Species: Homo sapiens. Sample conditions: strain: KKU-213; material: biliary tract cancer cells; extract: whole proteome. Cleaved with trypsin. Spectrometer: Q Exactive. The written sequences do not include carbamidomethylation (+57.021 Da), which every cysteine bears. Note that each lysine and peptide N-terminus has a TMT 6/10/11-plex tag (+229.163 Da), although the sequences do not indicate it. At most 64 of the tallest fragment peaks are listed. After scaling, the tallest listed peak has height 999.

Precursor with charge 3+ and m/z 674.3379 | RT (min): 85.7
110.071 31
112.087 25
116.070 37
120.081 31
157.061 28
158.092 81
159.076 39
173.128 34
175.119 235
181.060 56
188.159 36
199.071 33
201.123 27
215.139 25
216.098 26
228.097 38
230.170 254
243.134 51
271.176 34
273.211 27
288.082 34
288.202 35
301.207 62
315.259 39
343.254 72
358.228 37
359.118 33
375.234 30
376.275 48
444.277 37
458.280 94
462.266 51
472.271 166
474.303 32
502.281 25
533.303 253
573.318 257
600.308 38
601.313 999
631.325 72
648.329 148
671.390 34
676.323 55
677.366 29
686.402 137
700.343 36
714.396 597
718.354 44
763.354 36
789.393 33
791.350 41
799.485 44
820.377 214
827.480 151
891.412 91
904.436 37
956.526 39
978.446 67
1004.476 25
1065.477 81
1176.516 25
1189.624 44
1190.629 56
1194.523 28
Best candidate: AGNELLESSAGDDASSLR, very high, 99%
Molecular formula: C79[13C]4H138N23[15N]O34
Calculated mass: 2019.9912 Da
Precursor mass error: +0.3 ppm
Bond coverage: 17 of 17
Measured neutral mass: 2019.992 Da
Annotation: y1 175.119, y2 288.202, y3 375.234, y4 462.266, y5 533.303, y6 648.329, y7 763.354, y8 820.377, y9 891.412, y10 978.446, y11 1065.477, y12 1194.523, b1 301.207, b2 358.228, b3 472.271, b4 601.313, b5 714.396, b6 827.480, b7 956.526, y1-17 158.092, y2-17 271.176, y12-18 1176.516, a1 273.211, a3 444.277, a4 573.318, a5 686.402, a6 799.485, int. SA 159.076, int. SL-28 173.128, int. SL 201.123, int. EL-28 215.139, int. SAG 216.098, int. EL 243.134, int. GDD 288.082, int. AGDD 359.118, immonium R-17 112.087, intact tag 230.170